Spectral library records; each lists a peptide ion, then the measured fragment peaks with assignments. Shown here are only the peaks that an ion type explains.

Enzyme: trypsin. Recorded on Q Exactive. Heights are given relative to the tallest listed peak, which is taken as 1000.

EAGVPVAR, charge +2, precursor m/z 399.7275
70.066,131 "imm(P)"
72.082,513 "imm(V)"
84.045,36 "imm(E-H2O)"
102.056,66 "a1"
112.088,23 "imm(R-NH3)"
169.135,41 "internal VP-CO"
173.093,137 "a2"
175.120,154 "y1"
183.078,112 "b2-H2O"
197.130,19 "internal VP"
201.089,23 "b2"
221.644,247 "y4²⁺"
229.132,18 "y2-NH3"
240.100,33 "b3-H2O"
246.159,53 "y2"
258.110,85 "b3"
345.226,48 "y3"
424.271,19 "y4-H2O"
425.253,53 "y4-NH3"
442.280,1000 "y4"
598.371,116 "y6"
669.410,13 "y7"
Probability correct: 99%

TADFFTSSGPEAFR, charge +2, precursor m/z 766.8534
120.081,446 "imm(F)"
145.098,214 "a2"
173.093,368 "b2"
175.120,360 "y1"
263.103,77 "internal DF"
270.109,75 "b3-H2O"
288.121,620 "b3"
295.146,70 "internal FF"
407.194,222 "a4"
435.190,235 "b4"
619.324,74 "y5"
676.342,289 "y6"
763.367,393 "y7"
850.406,578 "y8"
951.456,1000 "y9"
1098.526,662 "y10"
1360.604,220 "y12"
Probability correct: 99%

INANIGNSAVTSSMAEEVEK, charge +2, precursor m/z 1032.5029
186.089,84 "internal NA"
228.136,312 "b2"
276.158,76 "y2"
299.175,203 "b3"
300.133,75 "internal NAN"
413.217,362 "b4"
526.298,85 "b5"
633.311,72 "y5"
704.350,100 "y6"
922.422,126 "y8"
1009.455,247 "y9"
1110.512,519 "y10"
1209.571,348 "y11"
1280.606,83 "y12"
1367.641,141 "y13"
1481.672,143 "y14"
1538.707,1000 "y15"
Probability correct: 99%

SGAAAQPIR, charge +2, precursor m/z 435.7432
70.066,101 "imm(P)"
86.098,278 "imm(L/I)"
101.072,107 "imm(Q)"
117.067,97 "a2"
145.062,1000 "b2"
175.121,340 "y1"
200.105,220 "internal GAA"
216.099,904 "b3"
287.137,109 "b4"
340.165,78 "b5-H2O"
368.231,97 "y3-NH3"
385.259,742 "y3"
495.308,74 "y4-H2O"
496.294,84 "y4-NH3"
513.319,356 "y4"
584.354,785 "y5"
655.393,682 "y6"
726.426,114 "y7"
Probability correct: 99%